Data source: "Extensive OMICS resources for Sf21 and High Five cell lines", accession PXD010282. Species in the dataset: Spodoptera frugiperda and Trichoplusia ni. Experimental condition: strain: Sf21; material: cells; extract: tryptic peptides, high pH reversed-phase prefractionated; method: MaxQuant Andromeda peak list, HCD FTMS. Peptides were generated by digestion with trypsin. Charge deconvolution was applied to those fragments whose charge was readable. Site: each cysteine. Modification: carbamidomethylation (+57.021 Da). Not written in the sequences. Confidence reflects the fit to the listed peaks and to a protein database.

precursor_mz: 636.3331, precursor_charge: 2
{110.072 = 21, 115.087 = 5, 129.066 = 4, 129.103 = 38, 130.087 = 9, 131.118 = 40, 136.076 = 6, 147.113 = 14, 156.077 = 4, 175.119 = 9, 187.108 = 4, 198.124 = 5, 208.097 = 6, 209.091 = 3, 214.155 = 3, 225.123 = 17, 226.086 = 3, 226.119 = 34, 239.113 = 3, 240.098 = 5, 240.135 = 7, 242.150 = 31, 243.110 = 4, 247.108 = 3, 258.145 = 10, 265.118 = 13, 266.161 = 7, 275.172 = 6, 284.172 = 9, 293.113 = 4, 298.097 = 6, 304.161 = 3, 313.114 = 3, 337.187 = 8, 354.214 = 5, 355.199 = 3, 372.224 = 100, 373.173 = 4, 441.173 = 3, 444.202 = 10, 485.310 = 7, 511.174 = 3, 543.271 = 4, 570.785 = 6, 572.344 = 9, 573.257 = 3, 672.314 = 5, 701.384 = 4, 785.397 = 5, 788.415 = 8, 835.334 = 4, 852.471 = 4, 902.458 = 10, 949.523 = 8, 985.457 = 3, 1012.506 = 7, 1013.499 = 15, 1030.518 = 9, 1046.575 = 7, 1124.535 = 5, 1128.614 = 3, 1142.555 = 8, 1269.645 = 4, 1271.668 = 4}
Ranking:
1) LQQNSESLPQK (prob. 0.99)
Calculated monoisotopic mass: 1270.6517 Da | Share of listed intensity explained: 58% | Backbone bonds with an ion: 9 of 10 | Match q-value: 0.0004 | Observed mass: 1270.652 Da | Stretches of unproven order: L1-Q2
Identified fragments: 129.10 = y1-H2O, 130.09 = y1-NH3, 147.11 = y1, 198.12 = int. PQ-CO, 214.16 = a2, 225.12 = b2-NH3, 226.12 = int. PQ, 242.15 = b2, 243.11 = int. QN, 258.15 = y2-NH3, 275.17 = y2, 354.21 = y3-H2O, 355.20 = y3-NH3, 372.22 = y3, 485.31 = y4, 570.79 = y10-H2O^2+, 572.34 = y5, 701.38 = y6, 788.42 = y7, 902.46 = y8, 1012.51 = y9-H2O, 1013.50 = y9-NH3, 1030.52 = y9, 1271.67 = prec